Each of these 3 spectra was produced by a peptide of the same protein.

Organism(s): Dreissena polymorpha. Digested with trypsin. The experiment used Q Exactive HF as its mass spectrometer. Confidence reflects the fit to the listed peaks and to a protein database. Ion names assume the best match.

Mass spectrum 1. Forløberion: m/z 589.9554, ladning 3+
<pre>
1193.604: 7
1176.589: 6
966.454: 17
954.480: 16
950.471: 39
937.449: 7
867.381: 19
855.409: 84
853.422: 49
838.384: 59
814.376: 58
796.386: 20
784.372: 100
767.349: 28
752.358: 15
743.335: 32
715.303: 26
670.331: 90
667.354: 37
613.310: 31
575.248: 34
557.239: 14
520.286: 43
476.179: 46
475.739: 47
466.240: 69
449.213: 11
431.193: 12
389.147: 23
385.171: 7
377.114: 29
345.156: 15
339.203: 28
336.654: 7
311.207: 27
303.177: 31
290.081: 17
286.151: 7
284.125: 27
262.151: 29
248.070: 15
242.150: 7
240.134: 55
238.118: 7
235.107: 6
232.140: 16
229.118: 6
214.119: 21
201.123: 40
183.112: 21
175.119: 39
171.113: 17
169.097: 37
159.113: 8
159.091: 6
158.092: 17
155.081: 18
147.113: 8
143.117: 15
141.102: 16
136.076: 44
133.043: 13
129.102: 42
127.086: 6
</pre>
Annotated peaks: 175.119 y1 +R, 232.140 y2 +G, 303.177 y3 +A, 466.240 y4 +Y, 613.310 y5 +F, 670.331 y6 +G, 784.372 y7 +N, 855.409 y8 +A, 954.480 y9 +V, 1193.604 y12 +PAA, 476.179 b4, 575.248 b5 +V, 743.335 b7 +PA, 814.376 b8 +A, 158.092 y1-NH3, 286.151 y3-NH3, 449.213 y4-NH3, 767.349 y7-NH3, 838.384 y8-NH3, 937.449 y9-NH3, 1176.589 y12-NH3, 169.097 b2-H2O, 557.239 b5-H2O, 159.113 a2, 143.117 int AV-CO, 171.113 int AV, 201.123 int EV-CO, 229.118 int EV, 235.107 int YA, 240.134 int PAA, 242.150 int AAV, 248.070 int SC(+57.02), 290.081 int C(+57.02)E, 339.203 int VPAA, 377.114 int SC(+57.02)E, 389.147 int C(+57.02)EV, 133.043 immonium C(cam), 136.076 immonium Y
Ranked matches:
#1 VSC(+57.02)EVPAAVANGFYAGR: 99%

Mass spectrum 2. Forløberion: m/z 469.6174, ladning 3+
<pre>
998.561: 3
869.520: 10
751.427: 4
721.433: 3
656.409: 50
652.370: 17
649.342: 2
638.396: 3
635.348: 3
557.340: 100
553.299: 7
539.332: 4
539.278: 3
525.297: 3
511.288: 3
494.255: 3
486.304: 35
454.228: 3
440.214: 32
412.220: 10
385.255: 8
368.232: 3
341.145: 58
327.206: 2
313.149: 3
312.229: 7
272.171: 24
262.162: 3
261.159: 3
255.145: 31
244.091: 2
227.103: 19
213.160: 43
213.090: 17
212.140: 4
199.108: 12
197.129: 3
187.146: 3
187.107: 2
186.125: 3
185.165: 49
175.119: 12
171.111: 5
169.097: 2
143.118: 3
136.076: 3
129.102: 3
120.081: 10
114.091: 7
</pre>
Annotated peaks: 175.119 y1 +R, 272.171 y2 +P, 385.255 y3 +L, 486.304 y4 +T, 557.340 y5 +A, 656.409 y6 +V, 869.520 y8 +NV, 998.561 y9 +E, 213.160 b2 +LV, 312.229 b3 +V, 652.370 b6 +PEN, 255.145 y2-NH3, 368.232 y3-NH3, 539.332 y5-H2O, 638.396 y6-H2O, 185.165 a2, 143.118 int VA-CO, 171.111 int VA, 197.129 int VP, 199.108 int PE-CO, 227.103 int PE, 244.091 int EN, 341.145 int PEN, 440.214 int VPEN
Ranked matches:
#1 LVVPENVVATLPR: 99%

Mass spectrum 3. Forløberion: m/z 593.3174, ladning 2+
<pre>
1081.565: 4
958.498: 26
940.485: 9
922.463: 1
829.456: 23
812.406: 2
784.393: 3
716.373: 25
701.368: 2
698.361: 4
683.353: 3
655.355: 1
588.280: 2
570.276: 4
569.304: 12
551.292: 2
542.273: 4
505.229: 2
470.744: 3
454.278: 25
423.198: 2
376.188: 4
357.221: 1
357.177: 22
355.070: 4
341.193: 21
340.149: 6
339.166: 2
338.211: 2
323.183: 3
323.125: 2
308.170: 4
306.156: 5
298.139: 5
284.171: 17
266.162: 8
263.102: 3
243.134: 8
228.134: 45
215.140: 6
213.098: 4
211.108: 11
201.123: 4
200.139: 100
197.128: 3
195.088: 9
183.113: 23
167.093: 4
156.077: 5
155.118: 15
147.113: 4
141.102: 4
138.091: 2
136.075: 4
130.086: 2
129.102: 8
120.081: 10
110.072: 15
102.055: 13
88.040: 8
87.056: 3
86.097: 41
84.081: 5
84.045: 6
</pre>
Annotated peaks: 147.113 y1 +K, 284.171 y2 +H, 341.193 y3 +G, 454.278 y4 +I, 569.304 y5 +D, 716.373 y6 +F, 829.456 y7 +L, 958.498 y8 +E, 228.134 b2 +NL, 357.177 b3 +E, 129.102 y1-H2O, 130.086 y1-NH3, 266.162 y2-H2O, 323.183 y3-H2O, 551.292 y5-H2O, 698.361 y6-H2O, 940.485 y8-H2O, 470.744 y8-H2O++, 211.108 b2-NH3, 339.166 b3-H2O, 340.149 b3-NH3, 87.056 a1, 200.139 a2, 167.093 int GH-CO, 195.088 int GH, 215.140 int LE-CO, 243.134 int LE, 263.102 int FD, 308.170 int IGH, 376.188 int LFD, 423.198 int DIGH, 505.229 int ELFD, 84.045 immonium E-H2O, 84.081 immonium K-NH3, 86.097 immonium L/I, 88.040 immonium D, 102.055 immonium E, 110.072 immonium H, 120.081 immonium F
Ranked matches:
#1 NLELFDIGHK: 99%

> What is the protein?
Sushi, von Willebrand factor type A, EGF and pentraxin domain-containing protein 1 (DPMN_082738, A0A9D3Y9T2).